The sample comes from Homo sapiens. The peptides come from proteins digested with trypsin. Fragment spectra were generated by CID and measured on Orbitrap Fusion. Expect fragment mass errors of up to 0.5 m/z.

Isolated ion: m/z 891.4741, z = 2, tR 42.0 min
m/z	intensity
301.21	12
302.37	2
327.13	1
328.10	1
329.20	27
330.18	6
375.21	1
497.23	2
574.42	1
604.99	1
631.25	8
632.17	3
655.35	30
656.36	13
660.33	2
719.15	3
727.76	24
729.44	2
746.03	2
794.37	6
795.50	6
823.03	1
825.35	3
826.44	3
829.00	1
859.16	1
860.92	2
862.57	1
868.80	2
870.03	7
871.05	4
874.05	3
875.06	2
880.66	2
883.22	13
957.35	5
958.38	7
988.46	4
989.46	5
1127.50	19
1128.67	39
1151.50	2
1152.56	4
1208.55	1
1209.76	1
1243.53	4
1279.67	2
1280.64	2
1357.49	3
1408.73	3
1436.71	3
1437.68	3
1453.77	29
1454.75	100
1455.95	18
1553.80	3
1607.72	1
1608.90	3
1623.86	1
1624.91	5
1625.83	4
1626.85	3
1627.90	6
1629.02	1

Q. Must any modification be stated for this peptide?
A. Yes. Modification list: a TMT 6/10/11-plex tag on the N-terminus and acetylation on K5.

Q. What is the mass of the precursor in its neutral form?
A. Computed: 1780.934 Da. Method: (m/z − 1.00728) × 2.

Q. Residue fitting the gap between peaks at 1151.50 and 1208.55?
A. The gap amounts to 57.05; the matching residue is glycine (G) at residue mass 57.02.

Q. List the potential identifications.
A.
#1 [+229.1629]-VPNDK[+42.0106]YYGAQTVR, probability 99%

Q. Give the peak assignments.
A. y3 at 375.21; y6 at 631.25; y7 at 794.37; y8 at 957.35; y9 at 1127.50; y12 at 1453.77; y12(2+) at 727.76; b1 at 329.20; b4 at 655.35; b5 at 825.35; b6 at 988.46; b7 at 1151.50; b8 at 1208.55; b9 at 1279.67; y12-NH3 at 1436.71; a1 at 301.21; parent-NH3(2+) at 883.22; y6 isotope at 632.17; b4 isotope at 656.36; y12-NH3 isotope at 1437.68

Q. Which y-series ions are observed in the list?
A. y3, y6, y7, y8, y9 and y12.

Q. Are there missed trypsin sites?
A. None were missed.